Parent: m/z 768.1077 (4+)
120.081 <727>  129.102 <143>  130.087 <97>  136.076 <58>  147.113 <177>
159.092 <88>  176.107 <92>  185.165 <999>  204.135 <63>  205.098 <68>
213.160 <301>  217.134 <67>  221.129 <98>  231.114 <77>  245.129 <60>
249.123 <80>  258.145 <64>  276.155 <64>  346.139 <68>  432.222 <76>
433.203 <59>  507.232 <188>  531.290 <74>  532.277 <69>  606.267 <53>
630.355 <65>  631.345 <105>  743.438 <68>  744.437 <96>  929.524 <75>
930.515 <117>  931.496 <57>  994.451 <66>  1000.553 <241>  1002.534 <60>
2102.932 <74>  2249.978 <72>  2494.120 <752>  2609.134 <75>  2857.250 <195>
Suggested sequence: unidentified

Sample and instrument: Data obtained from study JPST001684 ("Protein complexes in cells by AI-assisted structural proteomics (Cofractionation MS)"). Material from Bacillus subtilis subsp. subtilis str. 168 was analysed. The study maps protein–protein interactions in Bacillus subtilis by combining in-cell crosslinking MS, co-fractionation MS and AlphaFold-Multimer structure prediction. In this co-fractionation dataset, lysates of cells crosslinked in vivo with DSSO and of untreated cells (three replicates each) were separated by size exclusion chromatography and fractions analysed by label-free LC-MS/MS to compare co-elution profiles. Conditions of this sample: strain: 168. Proteins were subjected to digestion with trypsin. The experiment used Q Exactive as its mass spectrometer.